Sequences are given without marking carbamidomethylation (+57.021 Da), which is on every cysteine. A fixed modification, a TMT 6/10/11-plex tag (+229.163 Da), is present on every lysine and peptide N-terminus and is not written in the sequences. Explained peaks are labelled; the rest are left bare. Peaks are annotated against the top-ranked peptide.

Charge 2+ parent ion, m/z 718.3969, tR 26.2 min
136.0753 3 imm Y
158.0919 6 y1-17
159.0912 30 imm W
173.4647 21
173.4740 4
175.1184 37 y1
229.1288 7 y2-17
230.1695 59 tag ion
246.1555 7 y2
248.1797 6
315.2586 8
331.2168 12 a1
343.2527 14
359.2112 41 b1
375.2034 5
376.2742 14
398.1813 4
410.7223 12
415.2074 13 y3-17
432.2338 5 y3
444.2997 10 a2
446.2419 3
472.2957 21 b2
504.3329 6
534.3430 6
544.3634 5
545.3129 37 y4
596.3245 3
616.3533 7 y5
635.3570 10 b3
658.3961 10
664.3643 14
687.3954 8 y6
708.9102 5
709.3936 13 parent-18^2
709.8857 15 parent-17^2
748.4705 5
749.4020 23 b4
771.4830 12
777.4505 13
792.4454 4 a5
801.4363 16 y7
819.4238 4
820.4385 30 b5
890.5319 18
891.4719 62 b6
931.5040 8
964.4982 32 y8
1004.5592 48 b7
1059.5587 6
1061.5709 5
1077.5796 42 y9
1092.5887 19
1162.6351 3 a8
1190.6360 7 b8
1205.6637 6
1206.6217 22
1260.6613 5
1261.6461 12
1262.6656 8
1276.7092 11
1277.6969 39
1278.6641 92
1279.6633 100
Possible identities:
- EIYNAALWAR | 0.99
Elemental formula: C64[13C]4H103N16[15N]O17
Theoretical neutral mass: 1434.7822 Da
Precursor mass error: -2.1 ppm
Explained intensity: 54%
Backbone bonds with an ion: 9 of 9
Protein: Hydrolase-like protein (CTHT_0049390, G0SB94)
Organism: Chaetomium thermophilum
Precursor neutral mass: 1434.779 Da
Another precursor seems to contribute: LSDILCQK (2+, m/z 717.92): 376.2742 -> y1; 504.3329 -> y2; 658.3961 -> b4; 664.3643 -> y3; 771.4830 -> b5; 777.4505 -> y4; 890.5319 -> y5; 931.5040 -> b6; 1092.5887 -> y7

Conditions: The sample was obtained from Thermochaetoides thermophila. The sample: strain: CGMCC 3.17990; material: mycelium; medium: CCM medium; time: 3 days growth; temperature: 30, 50 and 55 °C mixed in one TMT set; fraction: 15. Peptides were generated by digestion with trypsin. Spectra were recorded on Q Exactive Plus using HCD fragmentation.